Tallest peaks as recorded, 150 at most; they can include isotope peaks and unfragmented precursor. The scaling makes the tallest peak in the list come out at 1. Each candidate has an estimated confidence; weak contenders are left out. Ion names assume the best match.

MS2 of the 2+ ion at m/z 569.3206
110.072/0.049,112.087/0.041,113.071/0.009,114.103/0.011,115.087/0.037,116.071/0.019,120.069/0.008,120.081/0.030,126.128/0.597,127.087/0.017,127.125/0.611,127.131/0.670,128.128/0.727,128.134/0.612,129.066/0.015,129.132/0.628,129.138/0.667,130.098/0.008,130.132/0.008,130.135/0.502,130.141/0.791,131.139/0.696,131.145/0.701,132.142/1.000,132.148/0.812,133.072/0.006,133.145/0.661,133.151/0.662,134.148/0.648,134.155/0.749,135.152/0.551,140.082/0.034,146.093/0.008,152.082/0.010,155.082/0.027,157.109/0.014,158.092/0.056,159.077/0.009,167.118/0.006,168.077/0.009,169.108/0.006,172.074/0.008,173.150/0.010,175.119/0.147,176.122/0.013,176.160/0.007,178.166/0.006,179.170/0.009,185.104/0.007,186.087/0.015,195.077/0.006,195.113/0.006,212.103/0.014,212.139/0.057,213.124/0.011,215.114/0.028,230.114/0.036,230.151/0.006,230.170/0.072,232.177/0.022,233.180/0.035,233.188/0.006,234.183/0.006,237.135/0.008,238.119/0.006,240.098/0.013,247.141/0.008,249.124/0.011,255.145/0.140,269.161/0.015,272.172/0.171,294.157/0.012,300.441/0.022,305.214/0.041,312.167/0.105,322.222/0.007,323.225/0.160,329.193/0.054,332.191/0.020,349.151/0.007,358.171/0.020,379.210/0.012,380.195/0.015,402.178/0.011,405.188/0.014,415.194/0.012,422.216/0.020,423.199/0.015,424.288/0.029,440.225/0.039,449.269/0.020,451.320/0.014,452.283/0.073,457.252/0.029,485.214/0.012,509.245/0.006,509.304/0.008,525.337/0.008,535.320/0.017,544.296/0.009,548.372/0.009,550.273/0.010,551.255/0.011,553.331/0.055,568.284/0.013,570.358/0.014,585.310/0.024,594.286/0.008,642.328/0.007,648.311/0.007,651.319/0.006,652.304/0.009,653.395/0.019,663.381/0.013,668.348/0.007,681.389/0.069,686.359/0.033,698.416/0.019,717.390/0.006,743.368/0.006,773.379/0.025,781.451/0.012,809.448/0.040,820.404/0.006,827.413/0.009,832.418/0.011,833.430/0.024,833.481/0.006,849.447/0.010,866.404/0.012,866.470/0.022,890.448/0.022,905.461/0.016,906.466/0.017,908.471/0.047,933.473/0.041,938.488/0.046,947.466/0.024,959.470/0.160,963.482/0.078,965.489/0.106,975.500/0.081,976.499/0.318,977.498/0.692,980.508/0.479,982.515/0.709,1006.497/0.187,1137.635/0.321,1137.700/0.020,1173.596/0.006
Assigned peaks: 112.087 (Imm-R-NH3), 120.081 (Imm-F), 126.128 (reporter ion), 127.125 (reporter ion), 127.131 (reporter ion), 128.128 (reporter ion), 128.134 (reporter ion), 129.132 (reporter ion), 129.138 (reporter ion), 130.132 (reporter ion), 130.135 (reporter ion), 130.141 (reporter ion), 131.139 (reporter ion), 131.145 (reporter ion), 132.142 (reporter ion), 132.148 (reporter ion), 133.145 (reporter ion), 133.151 (reporter ion), 134.148 (reporter ion), 134.155 (reporter ion), 135.152 (reporter ion), 157.109 (y1-H2O), 158.092 (y1-NH3), 175.119 (y1), 176.122 (y1 13C), 255.145 (y2-NH3), 272.172 (y2), 305.214 (whole tag), 312.167 (y3-NH3), 329.193 (y3), 358.171 (internal TQQ), 415.194 (internal TQQG), 424.288 (a1), 440.225 (y4-NH3), 452.283 (b1), 457.252 (y4), 525.337 (a2), 535.320 (b2-H2O), 553.331 (b2), 585.310 (y5), 653.395 (a3), 663.381 (b3-H2O), 668.348 (y6-H2O), 681.389 (b3), 686.359 (y6), 781.451 (a4), 809.448 (b4), 849.447 (b5-NH3), 866.470 (b5), 1137.635 (precursor)
Top candidate: [TMTpro]-FTQQGPR (0.99)
Modified residues: a TMTpro tag on the N-terminus; Matched intensity: 76%; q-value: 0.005; Precursor neutral mass: 1136.627 Da; Order not shown by the fragments: none

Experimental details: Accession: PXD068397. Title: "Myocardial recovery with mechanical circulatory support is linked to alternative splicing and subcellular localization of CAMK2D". Taxonomy: Homo sapiens. Digestion protease: trypsin. Recorded on Q Exactive HF-X. These are deconvoluted peaks, so an ion of higher charge, the precursor included, can appear at its 1+ m/z.